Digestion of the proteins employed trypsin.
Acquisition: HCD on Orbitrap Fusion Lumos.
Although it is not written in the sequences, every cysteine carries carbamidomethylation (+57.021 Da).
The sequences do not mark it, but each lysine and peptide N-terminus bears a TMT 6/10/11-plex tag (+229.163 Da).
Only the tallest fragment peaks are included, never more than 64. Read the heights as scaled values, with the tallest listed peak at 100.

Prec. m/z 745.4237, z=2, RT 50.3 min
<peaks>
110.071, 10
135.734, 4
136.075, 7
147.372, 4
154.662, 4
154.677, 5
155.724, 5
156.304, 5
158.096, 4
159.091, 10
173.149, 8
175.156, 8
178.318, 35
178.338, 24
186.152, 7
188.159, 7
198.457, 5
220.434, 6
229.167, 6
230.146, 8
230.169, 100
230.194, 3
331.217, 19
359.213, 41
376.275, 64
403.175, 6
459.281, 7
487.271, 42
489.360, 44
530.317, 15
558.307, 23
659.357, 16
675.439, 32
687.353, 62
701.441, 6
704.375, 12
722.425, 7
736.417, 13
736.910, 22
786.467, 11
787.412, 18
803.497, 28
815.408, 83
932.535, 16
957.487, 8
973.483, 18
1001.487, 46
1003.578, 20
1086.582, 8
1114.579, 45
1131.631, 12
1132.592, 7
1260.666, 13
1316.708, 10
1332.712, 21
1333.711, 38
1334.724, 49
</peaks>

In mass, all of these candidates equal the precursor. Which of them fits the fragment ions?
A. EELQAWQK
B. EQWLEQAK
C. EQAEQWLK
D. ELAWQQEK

Selected: C, EQAEQWLK.

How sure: very strong
Fragment matches: y1+ = 376.275 | y2+ = 489.360 | y3+ = 675.439 | y4+ = 803.497 | y5+ = 932.535 | y6+ = 1003.578 | y7+ = 1131.631 | b1+ = 359.213 | b2+ = 487.271 | b3+ = 558.307 | b4+ = 687.353 | b5+ = 815.408 | b6+ = 1001.487 | b7+ = 1114.579 | y4-NH3+ = 786.467 | a1+ = 331.217 | a2+ = 459.281 | a3+ = 530.317 | a4+ = 659.357 | a5+ = 787.412 | a7+ = 1086.582 | parent-H2O++ = 736.417 | parent-NH3++ = 736.910 | imm(W) = 159.091 | tag ion = 230.169